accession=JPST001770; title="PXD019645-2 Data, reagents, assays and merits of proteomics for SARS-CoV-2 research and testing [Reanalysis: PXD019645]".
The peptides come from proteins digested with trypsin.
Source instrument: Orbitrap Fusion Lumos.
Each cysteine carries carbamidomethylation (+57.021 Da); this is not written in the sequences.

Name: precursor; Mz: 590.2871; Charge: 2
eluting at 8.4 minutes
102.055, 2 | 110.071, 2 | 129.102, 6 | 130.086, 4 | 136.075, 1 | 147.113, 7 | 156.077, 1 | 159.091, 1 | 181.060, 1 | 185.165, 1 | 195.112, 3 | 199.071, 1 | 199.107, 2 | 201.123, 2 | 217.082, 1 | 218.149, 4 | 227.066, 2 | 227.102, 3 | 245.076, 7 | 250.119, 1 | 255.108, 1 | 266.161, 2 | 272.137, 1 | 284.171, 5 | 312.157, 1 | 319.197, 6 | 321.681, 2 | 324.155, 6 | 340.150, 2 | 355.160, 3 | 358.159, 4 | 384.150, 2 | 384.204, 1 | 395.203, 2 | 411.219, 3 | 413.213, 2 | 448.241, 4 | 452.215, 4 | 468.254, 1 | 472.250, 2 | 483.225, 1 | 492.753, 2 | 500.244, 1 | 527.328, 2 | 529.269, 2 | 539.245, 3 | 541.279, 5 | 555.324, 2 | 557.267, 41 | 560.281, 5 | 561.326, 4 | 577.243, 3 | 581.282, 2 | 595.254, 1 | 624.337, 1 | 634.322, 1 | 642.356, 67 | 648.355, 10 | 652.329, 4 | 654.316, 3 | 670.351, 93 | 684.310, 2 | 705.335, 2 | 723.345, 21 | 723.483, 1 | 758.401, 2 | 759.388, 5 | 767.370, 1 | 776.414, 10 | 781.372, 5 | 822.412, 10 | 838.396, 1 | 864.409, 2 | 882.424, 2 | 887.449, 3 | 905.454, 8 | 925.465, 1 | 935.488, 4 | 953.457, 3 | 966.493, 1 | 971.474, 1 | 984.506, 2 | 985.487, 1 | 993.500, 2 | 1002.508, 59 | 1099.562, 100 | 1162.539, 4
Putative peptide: EDLVYFEHK
Probability: 90%
Mods: none | Precursor mass error: -1.0 ppm | Matched intensity: 15% | Bonds covered: 7 of 8 | Measured neutral mass: 1178.560 Da
Ion assignments:
102.055,a1
110.071,immonium H
129.102,y1-H2O
130.086,y1-NH3
136.075,immonium Y
147.113,y1
217.082,a2
227.066,b2-H2O
245.076,b2
266.161,y2-H2O
284.171,y2
340.150,b3-H2O
358.159,b3
395.203,y3-H2O
413.213,y3
468.254,y7^2+
560.281,y4
581.282,p-H2O^2+
705.335,y5-H2O
723.345,y5
822.412,y6
935.488,y7